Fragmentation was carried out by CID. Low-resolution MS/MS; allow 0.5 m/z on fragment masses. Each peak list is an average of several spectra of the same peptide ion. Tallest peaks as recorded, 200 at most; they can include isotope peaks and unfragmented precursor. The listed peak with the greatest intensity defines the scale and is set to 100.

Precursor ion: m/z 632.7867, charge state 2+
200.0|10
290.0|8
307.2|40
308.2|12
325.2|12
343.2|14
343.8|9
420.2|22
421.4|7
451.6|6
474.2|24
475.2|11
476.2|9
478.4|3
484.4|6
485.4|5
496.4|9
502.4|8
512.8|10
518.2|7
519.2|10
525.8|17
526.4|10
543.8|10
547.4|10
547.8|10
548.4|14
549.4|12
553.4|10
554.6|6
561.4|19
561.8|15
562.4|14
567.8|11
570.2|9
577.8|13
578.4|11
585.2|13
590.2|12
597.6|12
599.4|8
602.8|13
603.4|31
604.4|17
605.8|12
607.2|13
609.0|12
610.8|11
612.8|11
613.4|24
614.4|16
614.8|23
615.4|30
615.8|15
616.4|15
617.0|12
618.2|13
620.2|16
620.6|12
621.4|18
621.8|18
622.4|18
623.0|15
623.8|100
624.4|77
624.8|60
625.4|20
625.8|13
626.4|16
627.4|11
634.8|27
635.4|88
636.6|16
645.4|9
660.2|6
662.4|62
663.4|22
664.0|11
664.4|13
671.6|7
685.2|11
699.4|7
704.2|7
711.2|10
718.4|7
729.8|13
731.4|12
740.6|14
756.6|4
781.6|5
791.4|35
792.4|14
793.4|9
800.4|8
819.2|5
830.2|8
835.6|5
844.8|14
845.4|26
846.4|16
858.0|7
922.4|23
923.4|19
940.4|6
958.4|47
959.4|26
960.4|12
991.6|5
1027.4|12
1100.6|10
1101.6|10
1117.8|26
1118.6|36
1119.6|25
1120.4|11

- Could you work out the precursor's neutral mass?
  It is 1263.559 Da, since (m/z − 1.00728) × 2 gives that value.

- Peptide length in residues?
  The peptide has 10 residues.

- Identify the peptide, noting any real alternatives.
  [+42.0106]-TAQMENQLC[+57.0215]K 99%

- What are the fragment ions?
  623.8 (prec-H2O^2), 662.4 (y_5), 958.4 (b_8), 307.2 (y_2), 1118.6 (b_9), 791.4 (y_6), 603.4 (b_5), 959.4 (b_8+i), 845.4 (b_7), 1119.6 (b_9+i), 474.2 (b_4), 922.4 (y_7), 663.4 (y_5+i), 420.2 (y_3), 561.4 (y_9^2), 525.8 (y_8^2), 846.4 (b_7+i), 343.2 (b_3), 548.4 (y_4), 792.4 (y_6+i), 325.2 (b_3-H2O), 699.4 (b_6-H2O), 421.4 (y_3+i), 940.4 (b_8-H2O)

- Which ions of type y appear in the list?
  y2, y3, y4, y5, y6, y7, y8 and y9.

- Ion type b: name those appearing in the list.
  b3, b4, b5, b7, b8 and b9.

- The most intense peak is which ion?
  At m/z 623.8 the ion is prec-H2O^2, which denotes the whole peptide after loss of water.